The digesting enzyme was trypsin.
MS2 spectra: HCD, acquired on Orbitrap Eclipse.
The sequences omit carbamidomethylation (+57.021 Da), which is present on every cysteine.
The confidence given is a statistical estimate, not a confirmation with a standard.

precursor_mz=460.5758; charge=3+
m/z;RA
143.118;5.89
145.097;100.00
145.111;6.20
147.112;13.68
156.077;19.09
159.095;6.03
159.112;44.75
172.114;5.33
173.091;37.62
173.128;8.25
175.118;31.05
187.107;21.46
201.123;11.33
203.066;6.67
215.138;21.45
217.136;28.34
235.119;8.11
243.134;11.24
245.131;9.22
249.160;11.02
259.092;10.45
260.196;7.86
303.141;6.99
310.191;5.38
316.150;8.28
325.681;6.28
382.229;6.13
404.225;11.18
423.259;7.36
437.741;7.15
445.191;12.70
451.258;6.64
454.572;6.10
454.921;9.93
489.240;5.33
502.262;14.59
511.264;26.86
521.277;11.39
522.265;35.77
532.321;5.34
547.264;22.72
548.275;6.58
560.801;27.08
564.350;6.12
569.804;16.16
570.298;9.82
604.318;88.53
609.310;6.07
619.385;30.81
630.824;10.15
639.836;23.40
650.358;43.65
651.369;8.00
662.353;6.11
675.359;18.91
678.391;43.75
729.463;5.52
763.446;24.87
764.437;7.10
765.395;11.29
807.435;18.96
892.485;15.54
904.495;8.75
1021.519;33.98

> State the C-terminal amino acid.
It is arginine (R).

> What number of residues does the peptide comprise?
12 residues.

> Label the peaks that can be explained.
mz,ion
175.118,y1 +R
522.265,y4 +AFE
650.358,y5 +K
325.681,y5++
763.446,y6 +I
382.229,y6++
892.485,y7 +E
1021.519,y8 +E
511.264,y8++
560.801,y9++ +V
604.318,y10++ +S
639.836,y11++ +A
173.091,b2 +TA
437.741,y7-H2O++
502.262,y8-H2O++
630.824,y11-H2O++
145.097,a2
454.572,precursor-H2O+++
159.112,SV-CO internal
187.107,SV internal
215.138,EI-CO internal
243.134,EI internal
259.092,EE internal
316.150,SVE internal
445.191,SVEE internal

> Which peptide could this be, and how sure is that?
1) TASVEEIKAFER (0.99)

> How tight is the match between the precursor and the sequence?
Expected m/z 460.5770; deviation -2.7 ppm.

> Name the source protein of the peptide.
Phospholipase A-2-activating protein (Plaa, G3HH63), residues 304 to 315.